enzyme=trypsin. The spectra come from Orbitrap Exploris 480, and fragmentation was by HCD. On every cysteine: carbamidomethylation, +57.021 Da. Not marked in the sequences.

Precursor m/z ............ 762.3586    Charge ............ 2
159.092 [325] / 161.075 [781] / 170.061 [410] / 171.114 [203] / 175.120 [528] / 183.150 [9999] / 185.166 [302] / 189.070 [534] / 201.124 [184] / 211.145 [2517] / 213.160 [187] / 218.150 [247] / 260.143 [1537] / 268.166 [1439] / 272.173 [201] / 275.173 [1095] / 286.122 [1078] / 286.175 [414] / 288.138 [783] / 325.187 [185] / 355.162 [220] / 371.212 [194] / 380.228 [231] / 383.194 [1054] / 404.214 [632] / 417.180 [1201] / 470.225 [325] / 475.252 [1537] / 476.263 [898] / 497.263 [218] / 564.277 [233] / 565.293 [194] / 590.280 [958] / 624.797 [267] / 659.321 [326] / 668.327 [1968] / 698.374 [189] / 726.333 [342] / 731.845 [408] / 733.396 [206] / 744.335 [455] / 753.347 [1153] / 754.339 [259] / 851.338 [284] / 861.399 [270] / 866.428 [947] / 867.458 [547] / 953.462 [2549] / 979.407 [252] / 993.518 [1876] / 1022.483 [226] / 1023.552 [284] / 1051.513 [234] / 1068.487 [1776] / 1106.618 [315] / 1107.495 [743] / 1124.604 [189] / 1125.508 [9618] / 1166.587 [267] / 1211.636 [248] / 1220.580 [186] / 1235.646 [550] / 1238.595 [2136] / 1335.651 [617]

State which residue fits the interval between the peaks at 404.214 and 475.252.
The gap is 71.038, which matches alanine (A), residue mass 71.037.

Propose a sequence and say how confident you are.
GMPIGN(+0.98)SLYDAEGAK (0.99)

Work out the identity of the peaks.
[(161.075, "a2"), (171.114, "internal IG"), (183.150, "internal PI-CO"), (189.070, "b2"), (201.124, "y2-NH3"), (211.145, "internal PI"), (218.150, "y2"), (268.166, "internal PIG"), (275.173, "y3"), (286.122, "b3"), (383.194, "internal PIGN(+0.98)"), (404.214, "y4"), (470.225, "internal PIGN(+0.98)S"), (475.252, "y5"), (590.280, "y6"), (659.321, "y13-H2O²⁺"), (668.327, "y13²⁺"), (753.347, "y7"), (754.339, "b8-NH3"), (866.428, "y8"), (953.462, "y9"), (1068.487, "y10"), (1107.495, "y11-H2O"), (1125.508, "y11"), (1220.580, "y12-H2O"), (1238.595, "y12"), (1335.651, "y13")]

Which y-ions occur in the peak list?
y2, y3, y4, y5, y6, y7, y8, y9, y10, y11, y12 and y13.

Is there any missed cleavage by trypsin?
No, none.

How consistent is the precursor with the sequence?
The deviation from the calculated m/z of 762.3560 is +3.5 ppm.